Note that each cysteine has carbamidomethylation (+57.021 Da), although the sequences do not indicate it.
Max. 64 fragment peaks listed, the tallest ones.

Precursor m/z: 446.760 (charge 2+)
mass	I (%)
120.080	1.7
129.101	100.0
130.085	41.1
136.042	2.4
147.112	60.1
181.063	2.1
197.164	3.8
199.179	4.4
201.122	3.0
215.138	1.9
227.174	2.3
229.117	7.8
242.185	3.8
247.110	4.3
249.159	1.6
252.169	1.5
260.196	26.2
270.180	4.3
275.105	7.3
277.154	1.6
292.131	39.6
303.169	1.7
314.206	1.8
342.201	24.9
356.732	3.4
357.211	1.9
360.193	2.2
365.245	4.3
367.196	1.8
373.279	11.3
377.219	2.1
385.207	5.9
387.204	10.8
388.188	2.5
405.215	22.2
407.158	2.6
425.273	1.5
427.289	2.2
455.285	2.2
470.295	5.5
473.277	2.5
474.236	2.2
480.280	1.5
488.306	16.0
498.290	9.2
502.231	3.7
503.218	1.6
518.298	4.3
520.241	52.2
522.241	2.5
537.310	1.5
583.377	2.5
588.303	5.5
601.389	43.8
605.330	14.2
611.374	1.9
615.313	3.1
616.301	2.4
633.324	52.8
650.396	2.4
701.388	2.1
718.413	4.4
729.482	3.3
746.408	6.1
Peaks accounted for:
- y1+ +K, 147.112
- y2+ +L, 260.196
- y4+ +ID, 488.306
- b3+ +FEK, 405.215
- b4+ +I, 518.298
- b5+ +D, 633.324
- b6+ +L, 746.408
- y1-H2O+, 129.101
- y1-NH3+, 130.085
- y2-H2O+, 242.185
- y3-H2O+, 357.211
- y4-H2O+, 470.295
- b3-H2O+, 387.204
- b3-NH3+, 388.188
- b5-H2O+, 615.313
- b5-NH3+, 616.301
- a3+, 377.219
- a5+, 605.330
- a6+, 718.413
- internal IDL, 342.201
- imm. F, 120.080
Top candidate: FEKIDLK, probability 0.55; something else, probability 0.45
Neutral mass: 891.505 Da

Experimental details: The sample is from Flavobacterium johnsoniae UW101. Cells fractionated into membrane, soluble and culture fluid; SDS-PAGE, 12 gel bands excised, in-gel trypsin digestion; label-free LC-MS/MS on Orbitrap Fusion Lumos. Recorded for this sample: strain: UW101; material: soluble fraction; extract: SDS-PAGE gel bands, trypsin digest. Proteins were subjected to digestion with trypsin. Instrument | Orbitrap Fusion Lumos.